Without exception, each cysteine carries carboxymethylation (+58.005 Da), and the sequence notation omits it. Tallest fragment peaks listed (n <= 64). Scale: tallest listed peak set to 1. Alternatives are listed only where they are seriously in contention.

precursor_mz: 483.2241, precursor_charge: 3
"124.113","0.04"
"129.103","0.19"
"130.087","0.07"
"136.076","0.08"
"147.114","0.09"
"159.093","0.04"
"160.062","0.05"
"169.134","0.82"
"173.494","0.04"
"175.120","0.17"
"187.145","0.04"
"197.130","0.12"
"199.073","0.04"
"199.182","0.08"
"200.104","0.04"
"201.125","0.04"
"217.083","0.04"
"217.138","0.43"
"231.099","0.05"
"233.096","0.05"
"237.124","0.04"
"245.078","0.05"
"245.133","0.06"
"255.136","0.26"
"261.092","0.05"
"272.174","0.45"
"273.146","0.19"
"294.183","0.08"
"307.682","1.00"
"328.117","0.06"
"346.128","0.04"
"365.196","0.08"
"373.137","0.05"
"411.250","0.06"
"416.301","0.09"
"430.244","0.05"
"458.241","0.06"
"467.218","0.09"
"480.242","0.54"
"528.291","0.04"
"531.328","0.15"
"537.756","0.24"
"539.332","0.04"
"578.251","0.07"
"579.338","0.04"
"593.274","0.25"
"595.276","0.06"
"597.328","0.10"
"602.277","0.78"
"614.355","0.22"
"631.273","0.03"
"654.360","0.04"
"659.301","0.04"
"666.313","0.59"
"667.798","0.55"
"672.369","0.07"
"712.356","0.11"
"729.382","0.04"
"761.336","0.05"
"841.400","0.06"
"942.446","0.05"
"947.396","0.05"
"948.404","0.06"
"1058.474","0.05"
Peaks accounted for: 307.682 y4^2, 602.277 y9^2, 667.798 y10^2, 480.242 y7^2, 272.174 y2, 217.138 a2, 593.274 y9-18^2, 537.756 y8^2, 614.355 y4, 175.120 y1, 712.356 y5-17, 597.328 y4-17, 365.196 y5^2, 411.250 y3-17, 245.133 b2, 841.400 y6-17, 328.117 internal EDT-18, 233.096 internal ME-28, 245.078 internal ED, 261.092 internal ME, 942.446 y7-17, 231.099 internal TE, 346.128 internal EDT, 159.093 immonium W, 199.073 internal DT-18, 217.083 internal DT, 729.382 y5
Putative peptide: LMEDTEDWRPR
Reliability: confident
Calculated mass: 1446.6562 Da | Mass error: -3.9 ppm | Explained intensity: 59% | Cleavages seen: 8 of 10 | Neutral mass: 1446.650 Da | Order taken from the database: T5-E6, W8-R9

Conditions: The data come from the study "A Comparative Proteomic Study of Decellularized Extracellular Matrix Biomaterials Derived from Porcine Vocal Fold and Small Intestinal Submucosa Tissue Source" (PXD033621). Source organism: Sus scrofa. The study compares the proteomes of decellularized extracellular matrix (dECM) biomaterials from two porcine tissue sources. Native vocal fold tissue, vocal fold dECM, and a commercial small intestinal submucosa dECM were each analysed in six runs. The sample: material: vocal fold; treatment: decellularized. Protease: trypsin. The instrument was Orbitrap Fusion.